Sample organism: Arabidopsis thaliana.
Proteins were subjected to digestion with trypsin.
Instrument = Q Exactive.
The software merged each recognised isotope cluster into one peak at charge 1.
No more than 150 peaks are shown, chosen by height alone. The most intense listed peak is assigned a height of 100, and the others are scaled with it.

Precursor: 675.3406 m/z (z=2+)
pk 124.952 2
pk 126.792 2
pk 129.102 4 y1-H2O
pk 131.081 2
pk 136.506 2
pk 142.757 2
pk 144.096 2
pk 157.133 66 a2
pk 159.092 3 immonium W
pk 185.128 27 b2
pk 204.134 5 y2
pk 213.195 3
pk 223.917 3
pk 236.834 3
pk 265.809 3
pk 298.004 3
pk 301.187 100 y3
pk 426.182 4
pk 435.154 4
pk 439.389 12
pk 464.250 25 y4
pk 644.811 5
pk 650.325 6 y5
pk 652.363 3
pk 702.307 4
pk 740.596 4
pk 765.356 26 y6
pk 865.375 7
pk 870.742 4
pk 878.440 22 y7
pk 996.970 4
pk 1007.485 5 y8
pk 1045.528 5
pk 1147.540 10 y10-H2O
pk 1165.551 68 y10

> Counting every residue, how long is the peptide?
12 residues long.

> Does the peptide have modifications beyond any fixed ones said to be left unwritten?
Negative.

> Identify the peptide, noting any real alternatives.
AIGTEIDWYPGK [firm]

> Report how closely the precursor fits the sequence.
+0.2 ppm, based on a calculated m/z of 675.3404.